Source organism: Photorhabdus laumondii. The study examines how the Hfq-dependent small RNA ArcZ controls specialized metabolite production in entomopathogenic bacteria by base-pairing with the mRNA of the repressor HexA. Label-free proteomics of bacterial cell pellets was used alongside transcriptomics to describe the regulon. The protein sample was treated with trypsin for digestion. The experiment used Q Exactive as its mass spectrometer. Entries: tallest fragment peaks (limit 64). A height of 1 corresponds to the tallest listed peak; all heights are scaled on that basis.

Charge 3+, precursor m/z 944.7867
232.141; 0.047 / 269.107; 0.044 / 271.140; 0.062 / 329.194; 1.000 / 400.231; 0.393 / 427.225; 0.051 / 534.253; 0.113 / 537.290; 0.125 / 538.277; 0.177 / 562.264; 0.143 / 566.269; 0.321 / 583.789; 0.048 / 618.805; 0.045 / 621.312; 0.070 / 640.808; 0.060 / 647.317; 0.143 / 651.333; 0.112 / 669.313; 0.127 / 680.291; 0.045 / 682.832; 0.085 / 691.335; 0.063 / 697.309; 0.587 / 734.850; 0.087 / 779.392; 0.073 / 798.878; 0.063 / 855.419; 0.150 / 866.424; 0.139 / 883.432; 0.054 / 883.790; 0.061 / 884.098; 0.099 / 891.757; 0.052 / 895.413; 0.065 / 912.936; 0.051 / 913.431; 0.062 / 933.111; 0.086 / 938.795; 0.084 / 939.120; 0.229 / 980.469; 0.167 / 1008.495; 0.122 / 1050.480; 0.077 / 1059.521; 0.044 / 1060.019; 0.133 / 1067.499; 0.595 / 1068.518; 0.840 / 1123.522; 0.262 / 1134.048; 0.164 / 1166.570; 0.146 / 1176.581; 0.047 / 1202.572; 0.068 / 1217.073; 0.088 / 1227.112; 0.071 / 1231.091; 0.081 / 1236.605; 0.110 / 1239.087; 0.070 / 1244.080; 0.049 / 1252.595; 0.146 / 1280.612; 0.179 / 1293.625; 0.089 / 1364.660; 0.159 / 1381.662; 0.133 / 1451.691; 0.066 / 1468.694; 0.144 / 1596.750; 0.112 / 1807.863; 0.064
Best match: AAQTGHMPTIDLGASTNVSNSQNHAPGR
Confidence: confident
PTMs: none
Molecular formula: C115H186N40O42S
Error: +0.5 ppm
Intensity explained: 92%
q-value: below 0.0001
Explained peaks: [(232.141, "y2+"), (269.107, "int. HM"), (271.140, "b3+"), (329.194, "y3+"), (400.231, "y4+"), (427.225, "int. PTID"), (534.253, "y10++"), (537.290, "y5+"), (538.277, "a6+"), (562.264, "b11++"), (566.269, "b6+"), (583.789, "y11++"), (618.805, "b12++"), (640.808, "y12++"), (647.317, "b13++"), (651.333, "y6+"), (669.313, "a7+"), (682.832, "b14++"), (691.335, "y13++"), (697.309, "b7+"), (734.850, "y14++"), (779.392, "y7+"), (798.878, "y16++"), (855.419, "y17++"), (866.424, "y8+"), (883.432, "b18++"), (895.413, "b9+"), (912.936, "y18++"), (913.431, "y18++ isotope"), (939.120, "precursor-NH3+++"), (980.469, "y9+"), (1008.495, "b10+"), (1050.480, "y10-NH3+"), (1059.521, "y21-H2O++"), (1060.019, "y21-NH3++"), (1067.499, "y10+"), (1068.518, "y21++"), (1123.522, "b11+"), (1134.048, "y22++"), (1166.570, "y11+"), (1202.572, "y23++"), (1217.073, "b24++"), (1231.091, "y24++"), (1236.605, "b12+"), (1244.080, "b25-NH3++"), (1252.595, "b25++"), (1280.612, "y12+"), (1293.625, "b13+"), (1364.660, "b14+"), (1381.662, "y13+"), (1451.691, "b15+"), (1468.694, "y14+"), (1596.750, "y16+")]